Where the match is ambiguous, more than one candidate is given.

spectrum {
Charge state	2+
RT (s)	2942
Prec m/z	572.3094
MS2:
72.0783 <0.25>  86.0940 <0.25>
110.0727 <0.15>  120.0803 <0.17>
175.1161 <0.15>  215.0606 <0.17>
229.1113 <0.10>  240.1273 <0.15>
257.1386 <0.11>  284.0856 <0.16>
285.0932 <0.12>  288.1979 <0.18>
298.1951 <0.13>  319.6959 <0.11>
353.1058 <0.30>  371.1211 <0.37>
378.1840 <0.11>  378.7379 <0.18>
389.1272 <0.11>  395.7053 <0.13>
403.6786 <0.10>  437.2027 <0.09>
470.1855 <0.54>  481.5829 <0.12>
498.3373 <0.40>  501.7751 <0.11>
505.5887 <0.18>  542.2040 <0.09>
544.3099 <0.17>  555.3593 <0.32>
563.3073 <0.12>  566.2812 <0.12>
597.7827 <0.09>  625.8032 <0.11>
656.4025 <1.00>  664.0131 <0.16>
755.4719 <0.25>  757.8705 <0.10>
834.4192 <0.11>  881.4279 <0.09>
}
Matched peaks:
| m/z | ion |
|---|---|
| 656.4025 | y6 |
| 470.1855 | b5-18 |
| 498.3373 | y4 |
| 371.1211 | b4-18 |
| 555.3593 | y5 |
| 755.4719 | y7 |
| 86.0940 | Imm-L/I |
| 72.0783 | Imm-V |
| 288.1979 | y2 |
| 215.0606 | b2 |
| 284.0856 | b3-18 |
| 175.1161 | y1 |
| 389.1272 | b4 |
| 319.6959 | y6-18^2 |
Candidate sequences:
1. [Formyl]-GESSVTGPLIR: highly likely
Elemental formula: C48H82N14O18 | Precursor error: +9.7 ppm | Share of listed intensity explained: 55% | Cleavages seen: 7 of 10 | Residues whose order the peaks leave open: G1-E2, P8-L9

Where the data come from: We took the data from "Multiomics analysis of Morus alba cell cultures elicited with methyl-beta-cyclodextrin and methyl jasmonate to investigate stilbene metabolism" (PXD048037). Sample: Morus alba. Recorded for this sample: material: suspension culture cells; extract: total protein, phenol extraction, tryptic digest. Protease used: trypsin. The fragmentation method was CID, and the measurements were made on 6550 iFunnel Q-TOF LC/MS.